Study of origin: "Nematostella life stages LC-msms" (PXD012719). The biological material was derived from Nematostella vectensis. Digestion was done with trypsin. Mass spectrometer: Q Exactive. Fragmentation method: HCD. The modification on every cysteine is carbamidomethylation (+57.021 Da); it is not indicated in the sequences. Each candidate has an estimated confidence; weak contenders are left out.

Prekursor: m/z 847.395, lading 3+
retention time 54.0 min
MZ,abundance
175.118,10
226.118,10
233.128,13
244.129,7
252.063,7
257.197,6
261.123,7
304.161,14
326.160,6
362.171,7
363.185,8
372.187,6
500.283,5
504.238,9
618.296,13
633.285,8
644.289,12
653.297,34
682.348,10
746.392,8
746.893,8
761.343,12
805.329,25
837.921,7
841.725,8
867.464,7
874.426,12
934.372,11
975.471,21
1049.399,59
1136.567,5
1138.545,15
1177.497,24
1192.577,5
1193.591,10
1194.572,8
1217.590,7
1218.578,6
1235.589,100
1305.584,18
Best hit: WREMSDEDKKPYTIQEAEER
Posterior probability: 99%
Bonds covered: 13 of 19; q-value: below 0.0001; Protein: HMG box domain-containing protein (NEMVEDRAFT_v1g185184, A7S3C7); Location: 182-201; Species: Nematostella vectensis; Precursor neutral mass: 2539.163 Da; Order not fixed by the main ion series: W1-D6, A17-E18
Labelled peaks: {"175.118": "y1 +R", "304.161": "y2 +E", "504.238": "y4 +AE", "633.285": "y5 +E", "761.343": "y6 +Q", "874.426": "y7 +I", "975.471": "y8 +T", "1138.545": "y9 +Y", "1235.589": "y10 +P", "618.296": "y10^2", "682.348": "y11^2 +K", "746.392": "y12^2 +K", "805.329": "b6", "934.372": "b7 +E", "1049.399": "b8 +D", "1177.497": "b9 +K", "1305.584": "b10 +K", "653.297": "b10^2", "1217.590": "y10-H2O", "326.160": "b2-NH3", "644.289": "b10-H2O^2", "841.725": "precursor-NH3^3", "233.128": "internal-PY-CO", "244.129": "internal-DK", "257.197": "internal-KK", "261.123": "internal-PY", "362.171": "internal-PYT", "746.893": "y12^2 M+1"}
Another precursor seems to contribute: GKADKGPGDGFSVLSEK (2+, m/z 846.43): y3 363.185, b4 372.187, b5 500.283, y12 1192.577